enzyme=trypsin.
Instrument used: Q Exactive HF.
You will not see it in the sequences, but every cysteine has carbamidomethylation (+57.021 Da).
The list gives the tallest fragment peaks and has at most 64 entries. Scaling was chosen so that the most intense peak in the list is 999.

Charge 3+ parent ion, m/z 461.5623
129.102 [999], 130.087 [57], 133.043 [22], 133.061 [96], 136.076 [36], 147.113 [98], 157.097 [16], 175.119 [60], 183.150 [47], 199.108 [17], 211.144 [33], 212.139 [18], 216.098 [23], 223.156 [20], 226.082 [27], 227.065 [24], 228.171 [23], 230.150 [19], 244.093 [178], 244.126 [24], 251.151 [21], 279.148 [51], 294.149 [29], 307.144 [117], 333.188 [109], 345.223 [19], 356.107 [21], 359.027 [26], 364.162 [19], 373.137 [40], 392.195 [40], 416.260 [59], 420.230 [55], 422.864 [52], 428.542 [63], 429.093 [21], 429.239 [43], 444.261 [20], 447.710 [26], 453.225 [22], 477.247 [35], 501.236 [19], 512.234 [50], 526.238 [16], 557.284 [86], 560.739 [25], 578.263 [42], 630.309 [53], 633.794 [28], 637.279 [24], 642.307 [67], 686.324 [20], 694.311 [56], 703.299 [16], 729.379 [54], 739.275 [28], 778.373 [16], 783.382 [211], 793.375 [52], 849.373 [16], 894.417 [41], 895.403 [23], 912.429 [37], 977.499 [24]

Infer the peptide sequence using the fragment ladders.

Charge 3+ and m/z 461.5623 put the neutral mass of the precursor at 1381.665 Da.

The y series goes from the C-terminus, and its starting value is water plus a proton (19.018):
y1 147.113: +128.095 = K
y2 307.144: +160.031 = C(+57.02)
y3 420.230: +113.086 = L/I
y4 557.284: +137.054 = H
y5 686.324: +129.040 = E
y6 783.382: +97.058 = P
y7 912.429: +129.047 = E
The whole peptide (MH+) lies 470.24 above the last y ion, matching unidentified residues

That gives (470.24 Da)EPEHLCK; these steps do not settle the rest. Each L may be isoleucine.

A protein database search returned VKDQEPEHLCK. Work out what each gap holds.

470.24 = VKDQ (calculated 470.249)
Calculated mass 1381.666 Da; observed 1381.665 Da.

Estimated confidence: 99%
Ions assigned:
- 129.102: y(1)-H2O
- 130.087: y(1)-NH3
- 133.043: immonium C(cam)
- 147.113: y(1)
- 211.144: b(2)-NH3
- 228.171: b(2)
- 279.148: y(4)²⁺
- 307.144: y(2)
- 364.162: int PEH
- 373.137: int DQE
- 392.195: y(6)²⁺
- 420.230: y(3)
- 428.542: y(10)³⁺
- 447.710: y(7)-H2O²⁺
- 477.247: int PEHL
- 512.234: y(8)-NH3²⁺
- 557.284: y(4)
- 578.263: y(9)²⁺
- 633.794: y(10)-NH3²⁺
- 637.279: int PEHLC
- 642.307: y(10)²⁺
- 686.324: y(5)
- 783.382: y(6)
- 894.417: y(7)-H2O
- 895.403: y(7)-NH3
- 912.429: y(7)